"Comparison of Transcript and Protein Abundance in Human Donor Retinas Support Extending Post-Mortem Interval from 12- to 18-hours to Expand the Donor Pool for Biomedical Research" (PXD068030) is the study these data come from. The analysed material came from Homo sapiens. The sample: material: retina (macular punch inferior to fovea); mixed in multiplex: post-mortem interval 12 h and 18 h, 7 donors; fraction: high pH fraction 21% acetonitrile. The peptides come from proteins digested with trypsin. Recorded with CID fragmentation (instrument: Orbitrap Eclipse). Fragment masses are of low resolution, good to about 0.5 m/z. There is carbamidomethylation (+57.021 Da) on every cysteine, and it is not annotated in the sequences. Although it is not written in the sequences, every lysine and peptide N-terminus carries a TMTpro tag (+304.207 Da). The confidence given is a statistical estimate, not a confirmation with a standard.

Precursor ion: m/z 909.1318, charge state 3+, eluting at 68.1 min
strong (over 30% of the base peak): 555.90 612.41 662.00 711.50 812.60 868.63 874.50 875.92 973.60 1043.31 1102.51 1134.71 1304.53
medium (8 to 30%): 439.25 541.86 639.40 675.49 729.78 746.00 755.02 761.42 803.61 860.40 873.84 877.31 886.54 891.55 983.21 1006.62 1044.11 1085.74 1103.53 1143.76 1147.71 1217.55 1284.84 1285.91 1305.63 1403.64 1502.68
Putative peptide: LQELNAHIVVSDPEDITDCPR (secure)
PTMs: only the fixed ones
Elemental formula: C110[13C]7H190N30[15N]2O40S
Error: +0.8 ppm
Explained intensity: 60%
Protein: Serine/threonine-protein kinase N2 (PKN2, Q16513)
Residues: 100-120
Precursor neutral mass: 2724.374 Da
Stretches of unproven order: L1-E3, L4-A6, P13-D15, I16-D18, C19-R21
Interpreted peaks:
555.90 → b7++
612.41 → b8++
662.00 → b9++
675.49 → b3
711.50 → b10++
746.00 → b11-H2O++
755.02 → b11++
761.42 → y6
803.61 → b12-H2O++
812.60 → b12++
877.31 → y15++
973.60 → b6
983.21 → b15++
1102.51 → y9
1103.53 → y9 iso1
1147.71 → b18++
1217.55 → y10
1304.53 → y11
1305.63 → y11 iso1
1403.64 → y12
1502.68 → y13